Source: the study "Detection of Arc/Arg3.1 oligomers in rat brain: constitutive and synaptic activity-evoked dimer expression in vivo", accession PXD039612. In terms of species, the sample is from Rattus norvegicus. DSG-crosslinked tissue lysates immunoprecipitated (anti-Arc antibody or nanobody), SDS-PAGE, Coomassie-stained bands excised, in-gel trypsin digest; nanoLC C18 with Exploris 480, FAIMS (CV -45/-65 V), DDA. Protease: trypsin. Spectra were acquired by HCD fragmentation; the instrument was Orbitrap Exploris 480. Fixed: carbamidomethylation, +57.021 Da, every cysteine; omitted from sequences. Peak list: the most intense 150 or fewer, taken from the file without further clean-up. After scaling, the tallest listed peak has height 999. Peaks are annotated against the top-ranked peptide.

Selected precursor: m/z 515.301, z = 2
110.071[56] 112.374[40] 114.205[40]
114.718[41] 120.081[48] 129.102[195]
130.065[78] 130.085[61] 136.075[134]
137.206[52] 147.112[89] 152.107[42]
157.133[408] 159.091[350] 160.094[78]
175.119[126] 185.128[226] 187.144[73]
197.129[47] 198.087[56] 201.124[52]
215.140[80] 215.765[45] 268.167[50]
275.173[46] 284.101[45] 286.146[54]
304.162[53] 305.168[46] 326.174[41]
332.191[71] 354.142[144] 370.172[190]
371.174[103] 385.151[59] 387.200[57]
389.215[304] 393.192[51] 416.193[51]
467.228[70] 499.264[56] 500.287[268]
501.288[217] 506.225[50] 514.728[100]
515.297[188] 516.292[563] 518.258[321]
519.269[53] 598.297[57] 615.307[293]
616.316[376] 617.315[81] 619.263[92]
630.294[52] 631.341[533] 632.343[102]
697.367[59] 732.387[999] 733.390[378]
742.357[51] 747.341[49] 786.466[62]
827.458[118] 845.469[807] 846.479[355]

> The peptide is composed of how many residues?
The peptide has 10 residues.

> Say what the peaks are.
129.102 [y1-H2O] | 130.085 [y1-NH3] | 147.112 [y1] | 157.133 [a2] | 185.128 [b2] | 187.144 [internal LT-CO] | 197.129 [internal LT-H2O] | 215.140 [internal LT] | 275.173 [y2] | 332.191 [y3] | 389.215 [y4] | 515.297 [parent^2] | 518.258 [y5] | 631.341 [y6] | 632.343 [y6 isotope] | 732.387 [y7] | 733.390 [y7 isotope] | 827.458 [y8-H2O] | 845.469 [y8] | 846.479 [y8 isotope]

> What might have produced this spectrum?
#1 ALLTLEGGQK (secure)

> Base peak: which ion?
The identity of the m/z 732.387 peak is y7: the last 7 residues (TLEGGQK), charge 1+.

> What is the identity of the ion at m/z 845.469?
m/z 845.469 represents y8, namely the last 8 residues (LTLEGGQK), charge 1+.

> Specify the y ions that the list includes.
y1, y2, y3, y4, y5, y6, y7 and y8.